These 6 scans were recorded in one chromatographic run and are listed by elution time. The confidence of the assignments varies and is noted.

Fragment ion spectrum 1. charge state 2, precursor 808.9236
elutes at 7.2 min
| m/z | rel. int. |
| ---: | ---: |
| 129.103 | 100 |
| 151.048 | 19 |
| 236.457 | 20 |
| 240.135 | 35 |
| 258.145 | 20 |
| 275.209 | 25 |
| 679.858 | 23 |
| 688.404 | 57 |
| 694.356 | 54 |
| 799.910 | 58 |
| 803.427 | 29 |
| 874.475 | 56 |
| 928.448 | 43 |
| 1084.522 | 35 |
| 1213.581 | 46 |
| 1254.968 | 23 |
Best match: KEEQNIADGVEQKK with an M+1 precursor, secure, 99%
Protein: Protein ZEO1 (ZEO1, Q08245)
Annotation: y1-H2O (129.103), p-NH3^2+ (799.910), y6 (688.404), y8 (874.475), b11 (1213.581), b8 (928.448), b10 (1084.522), b2-H2O (240.135), y7 (803.427), y2 (275.209), y12^2+ (679.858), b2 (258.145)

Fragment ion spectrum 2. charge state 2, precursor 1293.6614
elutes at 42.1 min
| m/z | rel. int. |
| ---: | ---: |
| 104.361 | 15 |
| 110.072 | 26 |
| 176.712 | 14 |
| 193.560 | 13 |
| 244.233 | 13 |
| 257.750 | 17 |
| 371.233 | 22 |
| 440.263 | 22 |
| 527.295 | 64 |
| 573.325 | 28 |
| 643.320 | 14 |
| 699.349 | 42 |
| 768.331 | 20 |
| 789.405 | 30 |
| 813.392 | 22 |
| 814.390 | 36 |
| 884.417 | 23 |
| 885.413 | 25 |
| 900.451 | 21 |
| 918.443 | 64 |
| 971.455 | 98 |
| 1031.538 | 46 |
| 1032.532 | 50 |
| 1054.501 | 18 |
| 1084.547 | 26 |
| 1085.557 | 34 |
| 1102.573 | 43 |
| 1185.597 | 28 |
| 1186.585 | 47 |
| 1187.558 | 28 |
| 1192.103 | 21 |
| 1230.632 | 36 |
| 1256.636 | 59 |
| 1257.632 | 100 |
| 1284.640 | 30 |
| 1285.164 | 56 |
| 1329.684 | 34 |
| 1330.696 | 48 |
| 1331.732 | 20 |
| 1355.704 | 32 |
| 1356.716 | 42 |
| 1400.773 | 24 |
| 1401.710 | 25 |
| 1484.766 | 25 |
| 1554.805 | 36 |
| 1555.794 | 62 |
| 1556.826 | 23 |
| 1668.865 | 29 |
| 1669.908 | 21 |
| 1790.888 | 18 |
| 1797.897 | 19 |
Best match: KEITTSEEIAQVATISANGDSHVGK with an M+1 precursor, probable, 85%
Protein: Heat shock protein 60, mitochondrial (HSP60, P19882)
Annotation: y13 13C (1257.632), y10 (971.455), y5 (527.295), b8 (918.443), y13 (1256.636), b9 13C (1032.532), b9 (1031.538), b10 (1102.573), y14 13C (1356.716), y7 (699.349), b11 (1230.632), y16 (1554.805), y8 13C (814.390), b10-NH3 (1085.557), y14 (1355.704), p-NH3^2+ (1284.640), b7 (789.405), b5 (573.325), y12 (1185.597), y11 (1084.547), H immonium (110.072), b14-NH3 (1484.766), y8 (813.392), b3 (371.233), y4 (440.263)

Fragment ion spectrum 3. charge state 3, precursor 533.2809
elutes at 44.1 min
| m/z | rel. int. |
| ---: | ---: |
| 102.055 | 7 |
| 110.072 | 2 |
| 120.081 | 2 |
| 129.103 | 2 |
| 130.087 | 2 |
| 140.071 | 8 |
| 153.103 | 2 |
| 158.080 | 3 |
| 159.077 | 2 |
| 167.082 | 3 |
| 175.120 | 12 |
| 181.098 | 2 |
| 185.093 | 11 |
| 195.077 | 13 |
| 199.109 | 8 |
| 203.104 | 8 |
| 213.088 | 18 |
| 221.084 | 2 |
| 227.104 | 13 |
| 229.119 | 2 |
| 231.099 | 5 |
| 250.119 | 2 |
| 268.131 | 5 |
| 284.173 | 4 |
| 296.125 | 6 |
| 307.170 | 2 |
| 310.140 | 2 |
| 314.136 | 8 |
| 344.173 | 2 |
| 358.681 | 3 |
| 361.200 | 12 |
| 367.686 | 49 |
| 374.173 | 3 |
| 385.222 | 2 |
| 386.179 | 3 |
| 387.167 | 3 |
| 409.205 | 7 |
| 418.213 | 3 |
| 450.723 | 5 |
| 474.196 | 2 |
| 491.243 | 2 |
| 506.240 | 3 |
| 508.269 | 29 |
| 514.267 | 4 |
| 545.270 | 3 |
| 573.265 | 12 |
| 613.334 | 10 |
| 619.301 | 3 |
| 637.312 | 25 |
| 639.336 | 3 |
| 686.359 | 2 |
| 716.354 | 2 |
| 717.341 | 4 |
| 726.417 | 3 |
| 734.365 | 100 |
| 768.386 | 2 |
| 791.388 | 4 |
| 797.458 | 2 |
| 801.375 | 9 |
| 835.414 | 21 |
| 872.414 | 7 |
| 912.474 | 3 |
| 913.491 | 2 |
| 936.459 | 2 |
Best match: DRN[Deamidated]SVIDAIVETHK, probable, 85%
Protein: ATP synthase subunit 5, mitochondrial (ATP5, P09457)
Annotation: b5 (573.265), y5 (613.334), b7 (801.375), b8 (872.414), E immonium (102.055), y4 (514.267), y2 (284.173), y8 (912.474), a5 (545.270), b3 (387.167), y6 (726.417), H immonium (110.072), y3 (385.222), b4 (474.196), y7 (797.458), y5^2+ (307.170), y1-H2O (129.103), y1-NH3 (130.087)

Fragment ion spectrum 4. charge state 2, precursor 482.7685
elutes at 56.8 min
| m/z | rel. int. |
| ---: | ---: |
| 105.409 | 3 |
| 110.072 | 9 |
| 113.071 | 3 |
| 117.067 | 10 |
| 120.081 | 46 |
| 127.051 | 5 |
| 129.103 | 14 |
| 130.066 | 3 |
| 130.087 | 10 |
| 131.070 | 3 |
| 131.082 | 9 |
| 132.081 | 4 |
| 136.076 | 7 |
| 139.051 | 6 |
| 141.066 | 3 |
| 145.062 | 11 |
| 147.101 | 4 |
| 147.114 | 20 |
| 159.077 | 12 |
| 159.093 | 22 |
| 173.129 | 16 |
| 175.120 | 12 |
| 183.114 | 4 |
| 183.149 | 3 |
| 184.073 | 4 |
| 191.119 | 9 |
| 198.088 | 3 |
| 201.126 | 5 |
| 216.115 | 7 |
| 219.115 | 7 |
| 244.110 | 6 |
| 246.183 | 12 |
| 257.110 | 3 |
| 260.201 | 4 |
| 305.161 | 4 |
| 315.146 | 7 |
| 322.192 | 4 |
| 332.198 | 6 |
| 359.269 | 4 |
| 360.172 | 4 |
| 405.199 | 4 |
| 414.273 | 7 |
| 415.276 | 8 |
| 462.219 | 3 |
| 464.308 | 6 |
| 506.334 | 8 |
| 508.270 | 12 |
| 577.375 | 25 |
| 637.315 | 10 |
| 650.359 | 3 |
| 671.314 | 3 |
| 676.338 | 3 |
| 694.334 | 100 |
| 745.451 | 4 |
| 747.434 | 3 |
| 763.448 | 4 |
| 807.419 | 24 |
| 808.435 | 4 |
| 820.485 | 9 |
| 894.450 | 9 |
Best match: GSGWAFIVK, secure, 99%
Protein: Superoxide dismutase [Mn], mitochondrial (SOD2, P00447); Cleavage: one end was not made by the enzyme
Annotation: F immonium (120.081), y5 (577.375), W immonium (159.093), y1 (147.114), y1-H2O (129.103), y2 (246.183), b2 (145.062), y1-NH3 (130.087), a2 (117.067), y7 (820.485), y4 (506.334), int(GWA) (315.146), int(AFI) (332.198), b2-H2O (127.051), y6 (763.448), y3 (359.269), b3-H2O (184.073), int(GWAF) (462.219)

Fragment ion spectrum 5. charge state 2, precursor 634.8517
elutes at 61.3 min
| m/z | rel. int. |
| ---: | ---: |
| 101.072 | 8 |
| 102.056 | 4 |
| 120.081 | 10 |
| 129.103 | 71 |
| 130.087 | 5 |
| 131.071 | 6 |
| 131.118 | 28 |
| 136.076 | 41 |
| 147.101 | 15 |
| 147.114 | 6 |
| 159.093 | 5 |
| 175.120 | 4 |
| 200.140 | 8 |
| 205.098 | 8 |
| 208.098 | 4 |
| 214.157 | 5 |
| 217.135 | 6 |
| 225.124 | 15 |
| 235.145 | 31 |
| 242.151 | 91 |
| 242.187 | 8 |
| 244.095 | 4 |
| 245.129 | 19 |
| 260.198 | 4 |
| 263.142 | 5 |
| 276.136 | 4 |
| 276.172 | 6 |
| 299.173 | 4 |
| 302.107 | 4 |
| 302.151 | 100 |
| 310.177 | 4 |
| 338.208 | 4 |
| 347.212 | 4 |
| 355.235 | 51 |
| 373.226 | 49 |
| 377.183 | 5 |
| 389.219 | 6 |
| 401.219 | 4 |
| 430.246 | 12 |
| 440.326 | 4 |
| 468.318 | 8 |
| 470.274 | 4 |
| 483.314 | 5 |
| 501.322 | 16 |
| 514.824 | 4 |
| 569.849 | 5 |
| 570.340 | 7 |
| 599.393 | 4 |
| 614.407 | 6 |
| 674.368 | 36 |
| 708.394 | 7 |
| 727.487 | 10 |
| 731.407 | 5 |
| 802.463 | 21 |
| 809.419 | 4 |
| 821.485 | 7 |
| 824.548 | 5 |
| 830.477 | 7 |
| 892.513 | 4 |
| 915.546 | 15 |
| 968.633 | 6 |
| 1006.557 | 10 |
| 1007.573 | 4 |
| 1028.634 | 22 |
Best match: YVNALADVLYK, favoured, 80%
Annotation: y1-H2O (129.103), Y immonium (136.076), a2 (235.145), b2-H2O (245.129), y9 (1006.557), y7 (821.485), y6 (708.394), y1 (147.114), b2 (263.142), b3 (377.183), y1-NH3 (130.087), y8 (892.513), y2 (310.177)

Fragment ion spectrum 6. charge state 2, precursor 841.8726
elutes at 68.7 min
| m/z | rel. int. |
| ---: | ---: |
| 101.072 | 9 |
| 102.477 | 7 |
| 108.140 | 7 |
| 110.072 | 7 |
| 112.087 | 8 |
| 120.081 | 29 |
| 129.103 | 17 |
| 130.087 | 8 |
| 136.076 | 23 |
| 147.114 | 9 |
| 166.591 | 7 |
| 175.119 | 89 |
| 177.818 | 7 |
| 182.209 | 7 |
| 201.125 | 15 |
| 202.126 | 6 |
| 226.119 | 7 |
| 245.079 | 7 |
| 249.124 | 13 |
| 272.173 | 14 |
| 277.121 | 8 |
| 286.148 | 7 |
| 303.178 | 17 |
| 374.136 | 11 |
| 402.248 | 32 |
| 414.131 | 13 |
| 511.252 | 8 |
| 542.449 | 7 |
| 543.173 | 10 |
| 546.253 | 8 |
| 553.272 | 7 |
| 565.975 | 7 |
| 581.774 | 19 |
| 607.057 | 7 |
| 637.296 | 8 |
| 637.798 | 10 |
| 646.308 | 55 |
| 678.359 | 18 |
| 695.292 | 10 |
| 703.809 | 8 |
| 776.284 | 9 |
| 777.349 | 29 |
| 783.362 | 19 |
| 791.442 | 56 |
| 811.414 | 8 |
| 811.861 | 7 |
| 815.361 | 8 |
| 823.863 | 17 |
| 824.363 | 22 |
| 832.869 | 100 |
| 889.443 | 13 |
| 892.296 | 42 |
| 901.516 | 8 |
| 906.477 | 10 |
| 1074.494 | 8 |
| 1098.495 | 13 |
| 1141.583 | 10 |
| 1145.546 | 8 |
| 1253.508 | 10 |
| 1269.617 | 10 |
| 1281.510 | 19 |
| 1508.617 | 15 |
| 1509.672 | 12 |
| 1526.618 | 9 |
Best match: EFDEAYDLFEVQR + a sodium ion in place of a proton (+21.982 Da) (site open), probable, 90%
Protein: Cytochrome c oxidase subunit 6, mitochondrial (COX6, P00427)
Annotation: p-H2O^2+ (832.869), y1 (175.119), y6 (791.442), b7 (892.296), y3 (402.248), F immonium (120.081), y12^2+ (777.349), Y immonium (136.076), b10 (1281.510), y5 (678.359), y2 (303.178), b12 (1508.617), a2 (249.124), b3 (414.131), y7-NH3 (889.443), y11-NH3^2+ (695.292), a10 (1253.508), b4 (543.173), y7 (906.477), y10 (1269.617), Q immonium (101.072), y11^2+ (703.809), b2 (277.121), R-NH3 immonium (112.087), y2-NH3 (286.148)

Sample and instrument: Sample source (organism): Saccharomyces cerevisiae. The proteins underwent trypsin digestion. Fragmentation was carried out by HCD.